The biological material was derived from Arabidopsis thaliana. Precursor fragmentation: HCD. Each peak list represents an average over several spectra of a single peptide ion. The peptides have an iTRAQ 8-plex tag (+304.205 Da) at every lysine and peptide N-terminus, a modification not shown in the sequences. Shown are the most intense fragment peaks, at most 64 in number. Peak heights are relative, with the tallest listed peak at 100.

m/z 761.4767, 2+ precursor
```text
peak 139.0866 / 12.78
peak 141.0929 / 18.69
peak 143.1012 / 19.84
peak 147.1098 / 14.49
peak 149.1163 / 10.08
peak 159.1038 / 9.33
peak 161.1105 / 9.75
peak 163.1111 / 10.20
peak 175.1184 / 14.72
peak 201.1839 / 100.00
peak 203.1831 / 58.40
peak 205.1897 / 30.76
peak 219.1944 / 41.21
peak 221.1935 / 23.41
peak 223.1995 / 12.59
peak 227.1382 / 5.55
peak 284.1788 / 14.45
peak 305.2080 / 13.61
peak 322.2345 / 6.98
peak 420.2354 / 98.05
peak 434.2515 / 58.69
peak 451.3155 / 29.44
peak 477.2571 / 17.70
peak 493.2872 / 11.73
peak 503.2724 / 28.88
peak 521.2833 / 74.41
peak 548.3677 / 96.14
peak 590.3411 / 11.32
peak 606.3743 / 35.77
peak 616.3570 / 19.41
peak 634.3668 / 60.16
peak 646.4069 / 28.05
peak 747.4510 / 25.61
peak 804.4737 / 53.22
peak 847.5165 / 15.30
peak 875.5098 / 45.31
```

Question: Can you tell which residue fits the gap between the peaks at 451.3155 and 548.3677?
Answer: Difference 97.0522, in line with proline (P) (residue mass 97.0528).

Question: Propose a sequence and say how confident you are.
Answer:
- DTIIGAVPK (prob. 99%)

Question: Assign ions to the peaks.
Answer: 305.2080 tag ion, 420.2354 b1, 451.3155 y1, 493.2872 a2, 503.2724 b2-H2O, 521.2833 b2, 548.3677 y2, 606.3743 a3, 616.3570 b3-H2O, 634.3668 b3, 747.4510 b4, 804.4737 b5, 847.5165 a6, 875.5098 b6